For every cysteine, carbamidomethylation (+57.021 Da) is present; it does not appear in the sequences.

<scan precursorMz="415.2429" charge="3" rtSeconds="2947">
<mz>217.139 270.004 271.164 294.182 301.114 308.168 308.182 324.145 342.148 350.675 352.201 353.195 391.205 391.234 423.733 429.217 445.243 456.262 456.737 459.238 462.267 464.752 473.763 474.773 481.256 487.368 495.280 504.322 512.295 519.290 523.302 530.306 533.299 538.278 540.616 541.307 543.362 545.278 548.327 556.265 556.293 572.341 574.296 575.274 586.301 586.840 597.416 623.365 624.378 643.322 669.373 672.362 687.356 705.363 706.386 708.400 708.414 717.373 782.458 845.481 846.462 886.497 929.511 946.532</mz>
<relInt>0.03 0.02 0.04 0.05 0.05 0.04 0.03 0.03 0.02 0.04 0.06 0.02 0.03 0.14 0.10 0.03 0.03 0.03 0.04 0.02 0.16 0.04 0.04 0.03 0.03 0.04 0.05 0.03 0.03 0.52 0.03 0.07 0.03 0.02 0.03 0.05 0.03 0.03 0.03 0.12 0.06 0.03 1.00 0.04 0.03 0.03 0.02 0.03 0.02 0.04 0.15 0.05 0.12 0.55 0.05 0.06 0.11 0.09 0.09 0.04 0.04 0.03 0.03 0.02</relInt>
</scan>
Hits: {"ALLTHFGLPFK": "probable, 90%"}
Mods: none | Chemical formula: C62H94N14O13 | Monoisotopic mass: 1242.7125 Da | Share of listed intensity explained: 12% | Bond coverage: 8 of 10 | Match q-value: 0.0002 | Species: Chryseobacterium nematophagum | Measured neutral mass: 1242.707 Da
Identified fragments:
294.182 → y2+
391.234 → y3+
504.322 → y4+
708.414 → y6+
845.481 → y7+
946.532 → y8+
473.763 → y8++
530.306 → y9++
586.840 → y10++
464.752 → y8-H2O++

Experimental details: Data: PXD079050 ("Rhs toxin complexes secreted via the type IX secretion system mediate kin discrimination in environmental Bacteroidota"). Source organism: Chryseobacterium nematophagum. Conditions of this sample: material: culture supernatant (secreted proteins); time: overnight culture; extract: TCA precipitation. Protein digestion was performed with trypsin. Measured on timsTOF HT.